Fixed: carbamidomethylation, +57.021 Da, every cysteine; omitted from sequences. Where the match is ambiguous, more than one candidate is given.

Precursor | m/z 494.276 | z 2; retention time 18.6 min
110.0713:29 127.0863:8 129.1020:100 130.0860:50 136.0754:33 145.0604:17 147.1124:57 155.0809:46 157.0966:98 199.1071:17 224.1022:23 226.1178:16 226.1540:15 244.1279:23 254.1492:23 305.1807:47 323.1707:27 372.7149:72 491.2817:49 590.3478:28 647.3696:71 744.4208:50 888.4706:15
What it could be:
#1 VGSPGVSVSAK	high
Mods: none
Chemical formula: C42H74N12O15
Cleavages seen: 8 of 10
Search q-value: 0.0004
Protein match: AHNAK nucleoprotein (AHNAK, A0A3Q2HJF2)
Protein positions: 250-260
Neutral mass: 986.537 Da
Order not shown by the fragments: S7-V8, S9-A10
Assigned peaks: 127.0863 [internal PG-CO] | 129.1020 [a2] | 130.0860 [y1-NH3] | 145.0604 [internal GS] | 147.1124 [y1] | 155.0809 [internal PG] | 157.0966 [b2] | 226.1178 [b3-H2O] | 244.1279 [b3] | 254.1492 [internal PGV] | 305.1807 [y3] | 323.1707 [b4-H2O] | 372.7149 [y8++] | 491.2817 [y5] | 590.3478 [y6] | 647.3696 [y7] | 744.4208 [y8] | 888.4706 [y10]

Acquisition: Source organism: Equus caballus. Synovial fluid treated with hyaluronidase and filtered; native or ProteoMiner-depleted; trypsin (plus Lys-C for depleted) digestion; nanoLC Q Exactive, 60, 90 or 120 min gradients. The digesting enzyme was trypsin. The peptides were measured on Q Exactive.